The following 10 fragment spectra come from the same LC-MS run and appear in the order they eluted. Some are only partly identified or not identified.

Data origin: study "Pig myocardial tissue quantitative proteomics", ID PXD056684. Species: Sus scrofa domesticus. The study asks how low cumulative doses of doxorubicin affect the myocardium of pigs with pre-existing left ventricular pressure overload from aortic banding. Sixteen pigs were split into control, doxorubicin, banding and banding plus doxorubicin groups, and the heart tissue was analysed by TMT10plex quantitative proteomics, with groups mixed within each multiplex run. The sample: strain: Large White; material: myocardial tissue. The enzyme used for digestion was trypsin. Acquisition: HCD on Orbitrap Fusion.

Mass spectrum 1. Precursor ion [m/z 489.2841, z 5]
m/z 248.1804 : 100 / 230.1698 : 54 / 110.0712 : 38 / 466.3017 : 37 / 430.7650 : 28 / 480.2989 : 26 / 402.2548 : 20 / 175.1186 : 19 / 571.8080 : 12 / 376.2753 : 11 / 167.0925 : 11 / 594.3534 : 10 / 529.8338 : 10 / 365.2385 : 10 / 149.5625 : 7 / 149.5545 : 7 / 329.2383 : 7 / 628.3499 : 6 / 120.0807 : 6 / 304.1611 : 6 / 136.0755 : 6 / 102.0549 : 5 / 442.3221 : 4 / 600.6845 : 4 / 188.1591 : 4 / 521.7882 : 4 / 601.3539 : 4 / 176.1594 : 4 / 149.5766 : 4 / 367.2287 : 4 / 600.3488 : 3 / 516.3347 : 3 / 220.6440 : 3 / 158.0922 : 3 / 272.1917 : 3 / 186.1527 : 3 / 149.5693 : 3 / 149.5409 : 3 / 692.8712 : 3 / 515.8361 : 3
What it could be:
* (+229.16)-TK(+229.16)DGVVEITGK(+229.16)H(+57.02)EER - leaning, 70%
Fragment ions: {"175.1186": "y1", "304.1611": "y2", "571.8080": "y7²⁺", "628.3499": "y8²⁺", "692.8712": "y9²⁺", "402.2548": "b3²⁺", "430.7650": "b4²⁺", "480.2989": "b5²⁺", "529.8338": "b6²⁺", "594.3534": "b7²⁺", "158.0922": "y1-NH3", "516.3347": "int TGK(+229.16)", "102.0549": "E immonium", "110.0712": "H immonium", "230.1698": "whole tag"}

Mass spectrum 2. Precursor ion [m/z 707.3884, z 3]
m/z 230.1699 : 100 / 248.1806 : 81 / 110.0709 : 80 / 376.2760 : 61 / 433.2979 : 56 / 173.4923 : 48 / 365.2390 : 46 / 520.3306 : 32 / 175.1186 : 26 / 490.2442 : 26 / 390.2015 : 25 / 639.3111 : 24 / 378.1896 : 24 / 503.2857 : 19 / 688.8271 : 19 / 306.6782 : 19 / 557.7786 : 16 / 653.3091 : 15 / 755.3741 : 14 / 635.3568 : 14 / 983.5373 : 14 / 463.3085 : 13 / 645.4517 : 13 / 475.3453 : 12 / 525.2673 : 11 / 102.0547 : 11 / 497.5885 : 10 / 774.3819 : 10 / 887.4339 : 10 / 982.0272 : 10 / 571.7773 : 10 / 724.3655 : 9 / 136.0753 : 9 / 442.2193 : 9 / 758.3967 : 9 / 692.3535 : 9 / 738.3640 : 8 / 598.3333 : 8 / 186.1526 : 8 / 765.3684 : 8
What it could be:
* (+229.16)-DNPQTH(+57.02)YYAVAVVK(+229.16) - leaning, 70%
Fragment ions: {"376.2760": "y1", "475.3453": "y2", "645.4517": "y4", "490.2442": "b6²⁺", "571.7773": "b7²⁺", "653.3091": "b8²⁺", "688.8271": "b9²⁺", "738.3640": "b10²⁺", "442.2193": "b2-NH3", "765.3684": "b11-NH3²⁺", "110.0709": "H immonium", "136.0753": "Y immonium", "230.1699": "whole tag"}

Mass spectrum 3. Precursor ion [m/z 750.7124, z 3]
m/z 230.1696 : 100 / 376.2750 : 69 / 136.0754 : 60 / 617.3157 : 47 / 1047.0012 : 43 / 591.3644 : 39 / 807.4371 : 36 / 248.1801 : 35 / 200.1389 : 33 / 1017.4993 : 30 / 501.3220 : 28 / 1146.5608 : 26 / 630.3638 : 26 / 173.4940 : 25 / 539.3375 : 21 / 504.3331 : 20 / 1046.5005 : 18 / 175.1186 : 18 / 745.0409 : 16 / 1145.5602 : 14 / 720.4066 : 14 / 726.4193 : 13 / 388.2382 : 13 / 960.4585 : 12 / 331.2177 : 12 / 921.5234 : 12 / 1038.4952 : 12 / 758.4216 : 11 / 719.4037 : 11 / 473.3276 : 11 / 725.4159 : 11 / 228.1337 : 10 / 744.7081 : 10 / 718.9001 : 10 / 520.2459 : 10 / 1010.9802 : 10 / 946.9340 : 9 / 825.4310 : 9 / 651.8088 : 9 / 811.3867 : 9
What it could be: not identified

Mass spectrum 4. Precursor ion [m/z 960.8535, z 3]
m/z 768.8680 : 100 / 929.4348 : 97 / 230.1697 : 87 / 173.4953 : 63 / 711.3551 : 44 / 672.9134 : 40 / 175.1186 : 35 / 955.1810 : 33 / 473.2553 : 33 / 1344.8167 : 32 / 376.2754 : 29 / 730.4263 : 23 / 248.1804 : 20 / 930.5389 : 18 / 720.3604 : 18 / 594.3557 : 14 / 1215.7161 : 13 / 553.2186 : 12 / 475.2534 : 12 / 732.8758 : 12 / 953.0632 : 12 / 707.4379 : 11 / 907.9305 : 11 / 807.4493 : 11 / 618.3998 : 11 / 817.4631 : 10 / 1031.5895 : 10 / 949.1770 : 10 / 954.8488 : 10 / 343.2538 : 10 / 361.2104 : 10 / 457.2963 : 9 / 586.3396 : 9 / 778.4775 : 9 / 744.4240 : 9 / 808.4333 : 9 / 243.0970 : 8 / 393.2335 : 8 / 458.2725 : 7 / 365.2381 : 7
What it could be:
* (+229.16)-MNLGVGAYRDDN(+0.98)GK(+229.16)PYVLPSVR - fairly confident, 90%
PTMs: a TMT 6/10/11-plex tag on the N-terminus, deamidation on N12 and a TMT 6/10/11-plex tag on K14
Precursor mass error: +0.6 ppm
Matched intensity: 50%
Order not fixed by the main ion series: L3-V5, G6-D11, G13-K14, P15-L18, P19-V21
Fragment ions: {"175.1186": "y1", "458.2725": "y4", "930.5389": "y8", "1344.8167": "y10", "672.9134": "y10²⁺", "730.4263": "y11²⁺", "361.2104": "b1", "475.2534": "b2", "744.4240": "b5", "711.3551": "b11²⁺", "768.8680": "b12²⁺", "954.8488": "precursor-H2O³⁺", "955.1810": "precursor-NH3³⁺", "230.1697": "whole tag"}

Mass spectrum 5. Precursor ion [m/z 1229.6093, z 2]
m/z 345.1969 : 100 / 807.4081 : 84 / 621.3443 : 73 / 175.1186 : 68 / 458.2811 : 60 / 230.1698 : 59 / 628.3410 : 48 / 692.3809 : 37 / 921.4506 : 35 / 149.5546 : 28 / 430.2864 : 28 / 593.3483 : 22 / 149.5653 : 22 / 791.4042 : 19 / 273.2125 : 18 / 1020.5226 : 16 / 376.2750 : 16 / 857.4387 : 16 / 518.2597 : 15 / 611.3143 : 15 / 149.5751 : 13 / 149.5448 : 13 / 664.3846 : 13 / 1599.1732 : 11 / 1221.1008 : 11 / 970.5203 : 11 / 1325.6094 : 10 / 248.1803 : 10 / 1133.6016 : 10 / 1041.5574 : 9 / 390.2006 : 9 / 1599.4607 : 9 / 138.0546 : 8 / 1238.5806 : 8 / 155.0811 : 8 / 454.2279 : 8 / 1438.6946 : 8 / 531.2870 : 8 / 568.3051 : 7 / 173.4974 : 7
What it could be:
* (+229.16)-DLYAN(+0.98)NVLSGGTTMYPGIADR - confident, 98%
PTMs: a TMT 6/10/11-plex tag on the N-terminus and deamidation on N5
Precursor mass error: -0.3 ppm
Matched intensity: 77%
Order not fixed by the main ion series: G10-M14, G17-D20
Fragment ions: {"175.1186": "y1", "531.2870": "y5", "628.3410": "y6", "791.4042": "y7", "1238.5806": "y12", "1325.6094": "y13", "1438.6946": "y14", "345.1969": "b1", "458.2811": "b2", "621.3443": "b3", "692.3809": "b4", "807.4081": "b5", "921.4506": "b6", "1020.5226": "b7", "1133.6016": "b8", "611.3143": "y6-NH3", "430.2864": "a2", "593.3483": "a3", "664.3846": "a4", "1221.1008": "precursor-NH3²⁺", "155.0811": "int PG", "454.2279": "int PGIAD", "230.1698": "whole tag"}

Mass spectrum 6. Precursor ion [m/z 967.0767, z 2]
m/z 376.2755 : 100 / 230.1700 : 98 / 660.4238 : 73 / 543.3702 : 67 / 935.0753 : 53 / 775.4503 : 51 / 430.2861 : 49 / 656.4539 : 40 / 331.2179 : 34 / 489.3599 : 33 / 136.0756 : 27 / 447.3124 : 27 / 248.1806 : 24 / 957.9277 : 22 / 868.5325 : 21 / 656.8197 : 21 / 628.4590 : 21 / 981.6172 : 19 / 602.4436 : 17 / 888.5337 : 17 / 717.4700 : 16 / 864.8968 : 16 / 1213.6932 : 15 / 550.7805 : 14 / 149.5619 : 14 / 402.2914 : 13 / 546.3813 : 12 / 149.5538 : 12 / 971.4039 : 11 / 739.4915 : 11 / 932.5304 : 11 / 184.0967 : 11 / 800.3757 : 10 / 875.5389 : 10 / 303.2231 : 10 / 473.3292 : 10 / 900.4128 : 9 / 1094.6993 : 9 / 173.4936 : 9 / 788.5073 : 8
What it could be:
* (+229.16)-TVLIM(+15.99)ELIN(+0.98)NVAK(+229.16) - confident, 98%
PTMs: a TMT 6/10/11-plex tag on the N-terminus, oxidation on M5, deamidation on N9 and a TMT 6/10/11-plex tag on K13
Precursor mass error: +0.9 ppm
Matched intensity: 72%
Order not fixed by the main ion series: M5-E6
Fragment ions: {"376.2755": "y1", "447.3124": "y2", "546.3813": "y3", "660.4238": "y4", "775.4503": "y5", "888.5337": "y6", "331.2179": "b1", "430.2861": "b2", "543.3702": "b3", "656.4539": "b4", "932.5304": "b6", "1213.6932": "y9-CH4SO", "739.4915": "b5-CH4SO", "868.5325": "b6-CH4SO", "981.6172": "b7-CH4SO", "1094.6993": "b8-CH4SO", "303.2231": "a1", "402.2914": "a2", "628.4590": "a4", "935.0753": "precursor-CH4SO²⁺", "230.1700": "whole tag"}

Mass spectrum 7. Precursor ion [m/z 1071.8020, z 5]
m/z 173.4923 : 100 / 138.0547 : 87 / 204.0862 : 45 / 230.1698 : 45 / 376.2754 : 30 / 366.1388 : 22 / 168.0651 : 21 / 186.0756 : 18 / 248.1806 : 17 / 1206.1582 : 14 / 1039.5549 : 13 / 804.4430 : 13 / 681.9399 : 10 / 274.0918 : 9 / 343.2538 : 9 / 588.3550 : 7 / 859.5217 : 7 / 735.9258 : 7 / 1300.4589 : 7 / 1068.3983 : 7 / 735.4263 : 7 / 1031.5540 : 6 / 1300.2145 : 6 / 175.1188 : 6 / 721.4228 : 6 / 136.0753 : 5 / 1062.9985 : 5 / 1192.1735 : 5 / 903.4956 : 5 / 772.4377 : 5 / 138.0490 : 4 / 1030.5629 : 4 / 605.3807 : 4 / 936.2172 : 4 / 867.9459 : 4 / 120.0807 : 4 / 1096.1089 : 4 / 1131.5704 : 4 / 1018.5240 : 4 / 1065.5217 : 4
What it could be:
* (+229.16)-LSASPSPEGGK(+229.16)PYLESFQTNLDTTK(+229.16)DTLLPDK(+229.16)VSTLTQK(+229.16) with an M+2 precursor - tentative, 55%
Fragment ions: {"376.2754": "y1", "605.3807": "y3", "681.9399": "y8²⁺", "859.5217": "y17³⁺", "343.2538": "b1", "588.3550": "b4", "772.4377": "b6", "735.4263": "b11²⁺", "120.0807": "F immonium", "136.0753": "Y immonium", "230.1698": "whole tag", "735.9258": "b11²⁺+i"}

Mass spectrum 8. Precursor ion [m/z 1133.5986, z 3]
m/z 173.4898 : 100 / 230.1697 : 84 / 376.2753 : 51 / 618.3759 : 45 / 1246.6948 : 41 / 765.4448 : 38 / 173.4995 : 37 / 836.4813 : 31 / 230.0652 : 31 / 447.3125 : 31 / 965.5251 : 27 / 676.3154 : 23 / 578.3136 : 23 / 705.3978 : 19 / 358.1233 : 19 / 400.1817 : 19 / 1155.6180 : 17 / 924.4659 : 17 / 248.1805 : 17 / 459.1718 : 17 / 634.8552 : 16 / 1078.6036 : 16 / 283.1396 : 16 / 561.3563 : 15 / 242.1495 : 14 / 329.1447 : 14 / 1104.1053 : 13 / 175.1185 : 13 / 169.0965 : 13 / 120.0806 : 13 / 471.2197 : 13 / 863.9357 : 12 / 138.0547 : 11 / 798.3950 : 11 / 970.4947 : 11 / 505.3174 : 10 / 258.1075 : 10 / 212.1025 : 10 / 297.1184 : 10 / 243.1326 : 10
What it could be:
* (+229.16)-EQTPGK(+100.02)GTLEDQIIQANPALEAFGNAK(+229.16) - tentative, 40%
Fragment ions: {"376.2753": "y1", "447.3125": "y2", "561.3563": "y3", "618.3759": "y4", "765.4448": "y5", "836.4813": "y6", "965.5251": "y7", "1078.6036": "y8", "1246.6948": "y10", "970.4947": "b6", "863.9357": "b13²⁺", "798.3950": "b12-H2O²⁺", "283.1396": "int ANP", "120.0806": "F immonium", "230.1697": "whole tag"}

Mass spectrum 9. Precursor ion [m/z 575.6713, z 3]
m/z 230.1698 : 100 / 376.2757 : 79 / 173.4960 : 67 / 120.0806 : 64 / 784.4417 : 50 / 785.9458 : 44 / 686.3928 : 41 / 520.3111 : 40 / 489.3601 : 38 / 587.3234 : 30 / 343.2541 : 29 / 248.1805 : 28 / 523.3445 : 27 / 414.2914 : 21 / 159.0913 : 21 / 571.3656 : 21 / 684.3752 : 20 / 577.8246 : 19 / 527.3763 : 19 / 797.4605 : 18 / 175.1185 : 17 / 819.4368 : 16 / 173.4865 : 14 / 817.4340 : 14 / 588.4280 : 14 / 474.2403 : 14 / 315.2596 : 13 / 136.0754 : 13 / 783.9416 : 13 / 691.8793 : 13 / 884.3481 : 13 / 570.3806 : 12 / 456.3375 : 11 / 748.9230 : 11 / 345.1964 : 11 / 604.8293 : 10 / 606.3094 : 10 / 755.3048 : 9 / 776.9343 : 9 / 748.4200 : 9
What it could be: no reliable match

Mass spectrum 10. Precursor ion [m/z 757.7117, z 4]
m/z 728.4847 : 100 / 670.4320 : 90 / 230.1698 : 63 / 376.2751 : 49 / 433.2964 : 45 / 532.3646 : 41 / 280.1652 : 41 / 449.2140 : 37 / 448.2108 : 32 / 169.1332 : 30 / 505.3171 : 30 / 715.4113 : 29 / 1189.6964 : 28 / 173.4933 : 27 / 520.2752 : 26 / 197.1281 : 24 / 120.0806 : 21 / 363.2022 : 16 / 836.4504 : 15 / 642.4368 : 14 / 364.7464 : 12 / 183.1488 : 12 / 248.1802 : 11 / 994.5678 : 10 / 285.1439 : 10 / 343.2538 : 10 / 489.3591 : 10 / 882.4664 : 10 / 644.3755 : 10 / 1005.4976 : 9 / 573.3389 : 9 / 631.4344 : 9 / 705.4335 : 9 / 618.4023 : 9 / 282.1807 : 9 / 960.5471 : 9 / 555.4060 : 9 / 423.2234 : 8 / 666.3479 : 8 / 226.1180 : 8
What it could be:
* (+229.16)-VIK(+100.02)PPPVEPPPAPIAAPVTVPVVGK(+229.16) - tentative, 40%
Fragment ions: {"376.2751": "y1", "433.2964": "y2", "532.3646": "y3", "631.4344": "y4", "728.4847": "y5", "364.7464": "y5²⁺", "670.4320": "b3", "1189.6964": "b8", "642.4368": "a3", "169.1332": "int PV-CO", "197.1281": "int PV", "282.1807": "int API", "363.2022": "int PPPA", "423.2234": "int K(+100.02)PP", "520.2752": "int K(+100.02)PPP", "573.3389": "int PPPAPI", "230.1698": "whole tag"}